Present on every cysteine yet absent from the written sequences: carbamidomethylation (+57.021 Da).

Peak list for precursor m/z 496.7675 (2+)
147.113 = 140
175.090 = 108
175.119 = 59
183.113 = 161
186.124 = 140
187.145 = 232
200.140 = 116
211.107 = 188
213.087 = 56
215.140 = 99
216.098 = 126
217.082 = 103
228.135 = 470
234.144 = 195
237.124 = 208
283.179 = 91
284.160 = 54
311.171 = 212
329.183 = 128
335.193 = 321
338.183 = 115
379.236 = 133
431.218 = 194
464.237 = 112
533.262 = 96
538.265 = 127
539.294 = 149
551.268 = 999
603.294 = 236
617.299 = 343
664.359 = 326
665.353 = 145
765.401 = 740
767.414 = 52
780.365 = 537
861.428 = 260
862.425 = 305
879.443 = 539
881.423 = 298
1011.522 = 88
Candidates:
  INTISETSK (99%)
Calculated mass: 991.5186 Da
Precursor error: +1.9 ppm
Bonds covered: 8 of 8
Protein match: Putative response regulatory protein (Bd1347, Q6MNB3)
Location: 19-27
Taxon: Bdellovibrio bacteriovorus
Observed mass: 991.520 Da
Termini: one end was not made by the enzyme
Ion assignments:
147.113 = 140 (y1)
175.090 = 108 (unassigned)
175.119 = 59 (unassigned)
183.113 = 161 (unassigned)
186.124 = 140 (unassigned)
187.145 = 232 (internal TI-CO)
200.140 = 116 (a2)
211.107 = 188 (b2-NH3)
213.087 = 56 (unassigned)
215.140 = 99 (internal TI)
216.098 = 126 (internal NT)
217.082 = 103 (internal SE)
228.135 = 470 (b2)
234.144 = 195 (y2)
237.124 = 208 (unassigned)
283.179 = 91 (unassigned)
284.160 = 54 (unassigned)
311.171 = 212 (b3-H2O)
329.183 = 128 (b3)
335.193 = 321 (y3)
338.183 = 115 (unassigned)
379.236 = 133 (unassigned)
431.218 = 194 (y8-H2O(2+))
464.237 = 112 (y4)
533.262 = 96 (y5-H2O)
538.265 = 127 (unassigned)
539.294 = 149 (unassigned)
551.268 = 999 (y5)
603.294 = 236 (unassigned)
617.299 = 343 (unassigned)
664.359 = 326 (y6)
665.353 = 145 (unassigned)
765.401 = 740 (y7)
767.414 = 52 (unassigned)
780.365 = 537 (unassigned)
861.428 = 260 (y8-H2O)
862.425 = 305 (y8-NH3)
879.443 = 539 (y8)
881.423 = 298 (unassigned)
1011.522 = 88 (unassigned)

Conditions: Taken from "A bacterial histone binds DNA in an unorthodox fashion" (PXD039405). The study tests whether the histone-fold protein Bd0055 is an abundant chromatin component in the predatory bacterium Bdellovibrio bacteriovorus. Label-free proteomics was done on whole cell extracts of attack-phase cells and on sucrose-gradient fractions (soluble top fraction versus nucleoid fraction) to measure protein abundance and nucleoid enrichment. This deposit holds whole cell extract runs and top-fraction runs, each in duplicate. Conditions of this sample: organism: Bdellovibrio bacteriovorus; material: cells; extract: whole cell extract; method: Q Exactive, HCD, 120 min gradient. Digested with trypsin. Fragmentation was done with HCD.